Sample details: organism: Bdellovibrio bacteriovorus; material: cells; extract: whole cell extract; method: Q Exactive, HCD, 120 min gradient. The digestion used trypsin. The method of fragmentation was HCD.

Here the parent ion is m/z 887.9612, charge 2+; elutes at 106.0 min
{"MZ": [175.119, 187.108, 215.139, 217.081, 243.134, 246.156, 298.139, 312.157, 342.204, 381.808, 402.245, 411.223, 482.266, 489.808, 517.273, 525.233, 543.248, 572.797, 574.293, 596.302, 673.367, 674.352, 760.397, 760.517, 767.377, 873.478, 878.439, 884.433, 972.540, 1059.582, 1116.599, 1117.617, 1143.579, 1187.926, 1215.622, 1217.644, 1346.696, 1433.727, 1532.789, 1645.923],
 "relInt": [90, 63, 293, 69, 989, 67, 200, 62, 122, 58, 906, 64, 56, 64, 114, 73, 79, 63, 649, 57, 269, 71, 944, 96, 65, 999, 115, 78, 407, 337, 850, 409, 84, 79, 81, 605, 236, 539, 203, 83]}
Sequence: IEVSETGSVLSVGDGVAR
Est. probability: 0.99
Could also be: n/a
Elemental formula: C74H127N21O29; Error: -1.7 ppm; Matched intensity: 83%; Backbone bonds with an ion: 15 of 17; From protein: ATP synthase subunit alpha (atpA, Q6MGM5); Location: 25-42; Measured neutral mass: 1773.908 Da; Order not fixed by the main ion series: I1-E2, G15-V16
Peak identities: y9 at 873.478, b2 at 243.134, y8 at 760.397, y4 at 402.245, y12 at 1116.599, y6 at 574.293, y13 at 1217.644, y15 at 1433.727, y10 at 972.540, y11 at 1059.582, a2 at 215.139, y7 at 673.367, y14 at 1346.696, y16 at 1532.789, b3 at 342.204, y5 at 517.273, y1 at 175.119, b9-18 at 884.433, internal-SE at 217.081, y2 at 246.156, b4-18 at 411.223, internal-VS at 187.108